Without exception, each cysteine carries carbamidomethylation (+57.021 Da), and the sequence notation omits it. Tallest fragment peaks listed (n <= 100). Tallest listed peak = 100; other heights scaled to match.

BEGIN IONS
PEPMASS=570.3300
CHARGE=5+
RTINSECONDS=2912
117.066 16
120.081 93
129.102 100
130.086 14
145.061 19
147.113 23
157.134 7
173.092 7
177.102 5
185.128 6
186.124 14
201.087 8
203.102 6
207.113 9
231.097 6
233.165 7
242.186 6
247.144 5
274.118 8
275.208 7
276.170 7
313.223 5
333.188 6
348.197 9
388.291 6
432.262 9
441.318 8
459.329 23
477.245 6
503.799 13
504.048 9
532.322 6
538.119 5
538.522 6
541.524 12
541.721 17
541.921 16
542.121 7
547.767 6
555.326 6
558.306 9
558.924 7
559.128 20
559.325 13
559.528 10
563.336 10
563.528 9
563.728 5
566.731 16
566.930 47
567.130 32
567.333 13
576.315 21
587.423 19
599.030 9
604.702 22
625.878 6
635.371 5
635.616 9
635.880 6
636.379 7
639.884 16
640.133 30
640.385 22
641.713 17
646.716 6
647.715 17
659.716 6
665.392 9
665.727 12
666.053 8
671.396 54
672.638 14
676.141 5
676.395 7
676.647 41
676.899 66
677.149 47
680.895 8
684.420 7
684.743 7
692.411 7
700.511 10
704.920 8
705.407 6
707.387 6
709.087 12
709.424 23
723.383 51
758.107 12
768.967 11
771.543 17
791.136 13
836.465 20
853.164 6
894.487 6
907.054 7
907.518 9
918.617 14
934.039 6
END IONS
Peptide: GSFGKVFLAEFKKTNQFFAIKALKK
Match confidence: high, 99%
Modifications: none
Formula: C138H215N33O32
Calculated mass: 2846.6211 Da
Precursor mass error: -2.6 ppm
Matched intensity: 63%
Bonds covered: 18 of 24
From protein: Protein kinase C theta type (PRKCQ, Q04759)
Protein positions: 389-413
Species: Homo sapiens
Peak labels:
117.07	a2+
120.08	imm F
129.10	y1-H2O+
130.09	y1-NH3+
145.06	b2+
147.11	y1+
157.13	internal-LA-CO
173.09	internal-AE-CO
185.13	internal-LA
186.12	internal-GK
201.09	internal-AE
242.19	internal-IK
247.14	internal-VF
274.12	b3-H2O+
275.21	y2+
276.17	internal-FK
313.22	internal-AIK
388.29	y3+
432.26	internal-FGKV
441.32	y4-H2O+
459.33	y4+
477.25	b5+
541.52	y23^5
541.72	y23^5 isotope
541.92	y23^5 2nd isotope
542.12	y23^5 3rd isotope
558.31	b6-H2O+
558.92	y24^5
559.13	y24^5 isotope
559.33	y24^5 2nd isotope
559.53	y24^5 3rd isotope
566.73	parent-H2O^5
566.93	parent-NH3^5
567.13	parent-NH3^5 isotope
567.33	parent-NH3^5 2nd isotope
576.32	b6+
587.42	y5+
604.70	y15+++
647.72	y16+++
671.40	y17+++
700.51	y6+
704.92	y12++
709.09	y18+++
709.42	y18+++ isotope
723.38	b7+
758.11	y19+++
768.97	y13++
771.54	y7+
791.14	y20+++
836.47	b8+
918.62	y8+

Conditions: Organism of origin: Homo sapiens. The digesting enzyme was trypsin. Peptides were fragmented with HCD.